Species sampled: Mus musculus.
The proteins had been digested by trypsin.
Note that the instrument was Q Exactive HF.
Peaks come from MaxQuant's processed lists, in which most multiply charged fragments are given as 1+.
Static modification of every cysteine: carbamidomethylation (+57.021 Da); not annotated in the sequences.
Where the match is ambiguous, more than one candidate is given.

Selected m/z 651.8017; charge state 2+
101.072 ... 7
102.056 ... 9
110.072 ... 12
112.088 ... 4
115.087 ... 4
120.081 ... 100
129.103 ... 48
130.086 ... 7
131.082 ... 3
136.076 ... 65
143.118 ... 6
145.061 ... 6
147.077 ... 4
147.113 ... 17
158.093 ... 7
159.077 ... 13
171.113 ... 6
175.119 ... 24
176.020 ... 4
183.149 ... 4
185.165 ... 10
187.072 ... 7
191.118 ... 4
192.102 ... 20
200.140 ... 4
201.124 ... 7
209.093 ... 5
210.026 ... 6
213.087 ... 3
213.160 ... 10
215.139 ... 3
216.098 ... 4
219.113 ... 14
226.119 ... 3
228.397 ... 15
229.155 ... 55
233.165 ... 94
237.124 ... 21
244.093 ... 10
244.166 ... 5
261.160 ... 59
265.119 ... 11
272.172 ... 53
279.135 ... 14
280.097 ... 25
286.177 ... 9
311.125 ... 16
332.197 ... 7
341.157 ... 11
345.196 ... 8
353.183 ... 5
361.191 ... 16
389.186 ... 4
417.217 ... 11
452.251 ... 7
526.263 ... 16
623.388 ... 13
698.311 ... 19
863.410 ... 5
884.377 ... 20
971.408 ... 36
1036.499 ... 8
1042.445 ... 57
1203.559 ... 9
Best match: LFASGEGDYSTR
Assignment confidence: 99%
Modifications: none
Calculated monoisotopic mass: 1301.5888 Da
Error: +0.0 ppm
Bond coverage: 6 of 11
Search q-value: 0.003
Neutral mass: 1301.589 Da
Order not shown by the fragments: L1-F2, G5-E6, G7-D8, Y9-T11
Peak labels: y_1 +R at 175.119, y_4 +YST at 526.263, y_6 +GD at 698.311, y_8 +GE at 884.377, y_9 +S at 971.408, y_10 +A at 1042.445, b_2 +LF at 261.160, b_3 +A at 332.197, y_1-NH3 at 158.093, a_2 at 233.165, int. AS-CO at 131.082, int. SG at 145.061, int. AS at 159.077, int. GE at 187.072, int. FA-CO at 191.118, int. ASG at 216.098, int. FA at 219.113, int. GEG at 244.093, imm. E at 102.056, imm. R-NH3 at 112.088, imm. F at 120.081, imm. Y at 136.076